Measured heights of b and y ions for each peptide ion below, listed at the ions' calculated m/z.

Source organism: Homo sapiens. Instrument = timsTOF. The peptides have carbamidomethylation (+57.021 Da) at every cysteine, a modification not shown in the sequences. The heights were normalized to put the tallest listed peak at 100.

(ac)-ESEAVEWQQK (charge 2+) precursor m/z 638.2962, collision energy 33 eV
259.0925, 17 <b2>
275.1714, 7 <y2>
388.1350, 34 <b3>
403.2299, 13 <y3>
459.1722, 18 <b4>
558.2406, 36 <b5>
589.3093, 64 <y4>
687.2832, 8 <b6>
718.3519, 69 <y5>
817.4203, 100 <y6>
873.3625, 9 <b7>
888.4574, 40 <y7>
1001.4211, 7 <b8>
1017.5000, 23 <y8>
1104.5320, 12 <y9>
1129.4796, 10 <b9>

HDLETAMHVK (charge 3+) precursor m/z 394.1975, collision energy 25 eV
366.1772, 45 <b3>
383.2401, 67 <y3>
495.2198, 100 <b4>
514.2806, 54 <y4>
585.3177, 90 <y5>
686.3654, 48 <y6>
798.3451, 62 <b7>

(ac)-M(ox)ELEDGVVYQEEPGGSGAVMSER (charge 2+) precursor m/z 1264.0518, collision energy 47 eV
522.2341, 74 <y4>
692.3396, 100 <y6>
832.3393, 70 <b7>
893.4146, 98 <y9>
1305.5740, 40 <y13>
1351.5723, 90 <b11>
1596.6959, 64 <y15>

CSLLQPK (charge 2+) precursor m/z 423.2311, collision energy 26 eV
244.1656, 34 <y2>
248.0699, 62 <b2>
361.1540, 8 <b3>
485.3082, 61 <y4>
598.3923, 100 <y5>
602.2966, 36 <b5>
699.3494, 12 <b6>

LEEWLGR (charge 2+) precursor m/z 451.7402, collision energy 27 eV
232.1404, 13 <y2>
243.1339, 17 <b2>
345.2245, 27 <y3>
372.1765, 17 <b3>
531.3038, 36 <y4>
558.2559, 16 <b4>
660.3464, 100 <y5>
671.3399, 9 <b5>
789.3890, 66 <y6>

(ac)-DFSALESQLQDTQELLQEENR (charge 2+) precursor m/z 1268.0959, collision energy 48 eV
392.1452, 32 <b3>
418.2045, 39 <y3>
463.1823, 65 <b4>
547.2471, 100 <y4>
576.2664, 81 <b5>
675.3057, 74 <y5>
705.3090, 22 <b6>
788.3897, 73 <y6>
792.3410, 50 <b7>
901.4738, 51 <y7>
920.3996, 32 <b8>
1030.5164, 22 <y8>
1033.4836, 40 <b9>
1158.5750, 42 <y9>
1161.5422, 26 <b10>
1259.6227, 18 <y10>
1374.6495, 25 <y11>
1502.7081, 21 <y12>
1505.6754, 57 <b13>
1615.7922, 30 <y13>
1634.7180, 43 <b14>

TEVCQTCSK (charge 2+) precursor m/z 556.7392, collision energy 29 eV
394.1755, 56 <y3>
495.2232, 100 <y4>
623.2817, 91 <y5>
783.3124, 69 <y6>
882.3808, 58 <y7>

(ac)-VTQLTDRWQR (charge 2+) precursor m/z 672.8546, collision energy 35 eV
243.1339, 37 <b2>
371.1925, 70 <b3>
585.3243, 44 <b5>
645.3580, 76 <y4>
760.3849, 59 <y5>
856.4523, 100 <b7>
861.4326, 60 <y6>
974.5167, 84 <y7>
1102.5752, 56 <y8>

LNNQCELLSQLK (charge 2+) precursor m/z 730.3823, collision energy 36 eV
228.1343, 72 <b2>
260.1969, 44 <y2>
342.1772, 33 <b3>
388.2554, 47 <y3>
470.2358, 26 <b4>
475.2875, 84 <y4>
588.3715, 82 <y5>
630.2664, 51 <b5>
701.4556, 100 <y6>
759.3090, 23 <b6>
830.4982, 51 <y7>
872.3931, 29 <b7>
985.4772, 28 <b8>
990.5289, 94 <y8>
1072.5092, 28 <b9>
1118.5874, 35 <y9>
1200.5677, 20 <b10>
1232.6304, 18 <y10>
1346.6732, 33 <y11>

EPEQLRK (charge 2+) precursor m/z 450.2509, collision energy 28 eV
303.2139, 12 <y2>
416.2980, 56 <y3>
544.3566, 31 <y4>
673.3992, 100 <y5>
753.3890, 38 <b6>
770.4519, 9 <y6>

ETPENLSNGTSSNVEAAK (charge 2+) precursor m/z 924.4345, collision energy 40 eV
231.0975, 65 <b2>
289.1870, 68 <y3>
418.2296, 79 <y4>
457.1929, 44 <b4>
517.2980, 69 <y5>
571.2358, 39 <b5>
684.3199, 64 <b6>
718.3730, 66 <y7>
771.3519, 27 <b7>
805.4050, 65 <y8>
906.4527, 59 <y9>
963.4742, 26 <y10>
1043.4640, 51 <b10>
1077.5171, 60 <y11>
1164.5491, 26 <y12>
1277.6332, 100 <y13>
1331.5709, 29 <b13>
1391.6761, 23 <y14>
1430.6394, 64 <b14>